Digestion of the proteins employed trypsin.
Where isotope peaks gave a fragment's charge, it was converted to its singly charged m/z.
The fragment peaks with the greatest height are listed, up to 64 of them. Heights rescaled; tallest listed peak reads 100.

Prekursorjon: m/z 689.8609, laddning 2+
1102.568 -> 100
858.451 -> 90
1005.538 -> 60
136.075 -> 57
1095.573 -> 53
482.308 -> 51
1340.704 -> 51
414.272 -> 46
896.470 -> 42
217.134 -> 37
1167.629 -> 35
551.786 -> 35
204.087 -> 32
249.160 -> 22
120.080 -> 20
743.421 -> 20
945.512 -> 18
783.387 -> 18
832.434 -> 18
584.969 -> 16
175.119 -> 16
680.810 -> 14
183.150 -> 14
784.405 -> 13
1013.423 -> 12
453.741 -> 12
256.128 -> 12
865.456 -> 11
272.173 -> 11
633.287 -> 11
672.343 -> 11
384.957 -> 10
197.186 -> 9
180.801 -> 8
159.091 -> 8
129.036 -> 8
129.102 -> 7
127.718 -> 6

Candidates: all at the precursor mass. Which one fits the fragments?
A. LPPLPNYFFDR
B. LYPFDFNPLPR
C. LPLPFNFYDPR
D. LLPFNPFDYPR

Final answer: B, LYPFDFNPLPR.

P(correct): 99%
Peak identities:
120.080	imm F
136.075	imm Y
175.119	y1
249.160	a2
272.173	y2
482.308	y4
551.786	y9++
743.421	y6
858.451	y7
1102.568	y9